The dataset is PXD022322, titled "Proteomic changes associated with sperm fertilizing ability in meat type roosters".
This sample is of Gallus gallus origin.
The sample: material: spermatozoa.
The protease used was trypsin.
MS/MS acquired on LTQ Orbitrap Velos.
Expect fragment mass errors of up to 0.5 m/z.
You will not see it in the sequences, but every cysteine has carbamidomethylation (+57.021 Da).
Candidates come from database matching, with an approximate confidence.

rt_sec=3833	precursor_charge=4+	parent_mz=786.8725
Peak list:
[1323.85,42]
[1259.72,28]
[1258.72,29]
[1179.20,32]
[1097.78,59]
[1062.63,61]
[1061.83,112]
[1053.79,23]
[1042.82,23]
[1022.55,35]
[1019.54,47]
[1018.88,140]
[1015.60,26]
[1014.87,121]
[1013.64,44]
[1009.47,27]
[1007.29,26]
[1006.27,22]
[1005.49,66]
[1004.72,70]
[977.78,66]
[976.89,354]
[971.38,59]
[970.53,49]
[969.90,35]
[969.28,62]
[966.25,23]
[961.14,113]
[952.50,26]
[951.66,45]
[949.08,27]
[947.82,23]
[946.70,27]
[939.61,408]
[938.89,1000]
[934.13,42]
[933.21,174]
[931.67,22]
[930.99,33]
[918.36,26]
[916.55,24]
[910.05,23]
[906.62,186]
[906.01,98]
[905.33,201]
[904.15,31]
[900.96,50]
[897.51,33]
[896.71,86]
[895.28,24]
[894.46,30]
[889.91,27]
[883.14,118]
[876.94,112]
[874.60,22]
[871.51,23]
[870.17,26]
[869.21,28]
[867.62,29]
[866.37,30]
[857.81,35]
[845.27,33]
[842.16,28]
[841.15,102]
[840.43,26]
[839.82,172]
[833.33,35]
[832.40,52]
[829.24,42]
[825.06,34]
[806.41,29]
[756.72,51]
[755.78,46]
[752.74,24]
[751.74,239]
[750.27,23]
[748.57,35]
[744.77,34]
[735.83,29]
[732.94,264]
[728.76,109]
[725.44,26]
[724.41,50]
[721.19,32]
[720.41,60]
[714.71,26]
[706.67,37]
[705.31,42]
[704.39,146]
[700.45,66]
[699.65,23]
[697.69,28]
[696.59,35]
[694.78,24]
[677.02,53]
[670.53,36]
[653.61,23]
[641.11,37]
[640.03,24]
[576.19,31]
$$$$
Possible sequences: {"TDNPAECYANAQEQLNQHIKETQDVVK with an M+1 precursor": "40%", "TDNPAECYANAQEQLNQHIKETQ(+0.98)DVVK": "10%", "TDNPAECYANAQEQLN(+0.98)QHIKETQDVVK": "10%", "TDNPAECYANAQEQLNQ(+0.98)HIKETQDVVK": "10%"}
Neutral mass: 3143.461 Da (M+1 peak)
Annotated peaks (first sequence): 905.33 is y15^2+ | 1061.83 is y18^2+ | 938.89 is y24^3+ | 976.89 is y25^3+ | 1014.87 is y26^3+ | 732.94 is b13^2+